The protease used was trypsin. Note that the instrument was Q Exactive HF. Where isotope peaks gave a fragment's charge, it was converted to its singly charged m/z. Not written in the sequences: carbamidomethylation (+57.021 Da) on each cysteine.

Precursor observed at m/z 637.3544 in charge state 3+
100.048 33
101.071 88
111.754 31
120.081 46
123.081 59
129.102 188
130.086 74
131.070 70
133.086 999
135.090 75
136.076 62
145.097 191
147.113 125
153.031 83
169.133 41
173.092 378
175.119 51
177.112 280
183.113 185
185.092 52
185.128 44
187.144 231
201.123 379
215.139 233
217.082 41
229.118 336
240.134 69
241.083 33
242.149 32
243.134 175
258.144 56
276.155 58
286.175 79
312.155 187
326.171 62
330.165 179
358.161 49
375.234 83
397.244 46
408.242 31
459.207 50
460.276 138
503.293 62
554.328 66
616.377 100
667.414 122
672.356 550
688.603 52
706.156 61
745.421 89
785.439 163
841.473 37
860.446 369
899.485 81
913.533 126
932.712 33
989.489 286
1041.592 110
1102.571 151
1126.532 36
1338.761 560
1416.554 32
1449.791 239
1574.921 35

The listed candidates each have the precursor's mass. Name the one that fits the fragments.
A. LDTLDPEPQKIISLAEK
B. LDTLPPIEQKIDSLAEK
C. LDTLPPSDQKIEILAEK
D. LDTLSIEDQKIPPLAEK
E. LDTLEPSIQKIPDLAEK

Choose E, LDTLEPSIQKIPDLAEK.

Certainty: near certain
What each peak is:
147.113 y1+
276.155 y2+
460.276 y4+
672.356 y6+
785.439 y7+
913.533 y8+
1041.592 y9+
1338.761 y12+
841.473 y15++
229.118 b2+
330.165 b3+
129.102 y1-H2O+
130.086 y1-NH3+
258.144 y2-H2O+
1449.791 y13-H2O+
312.155 b3-H2O+
201.123 a2+
326.171 int. IPD
459.207 int. DTLE
554.328 int. PSIQK
667.414 int. PSIQKI
101.071 Imm-Q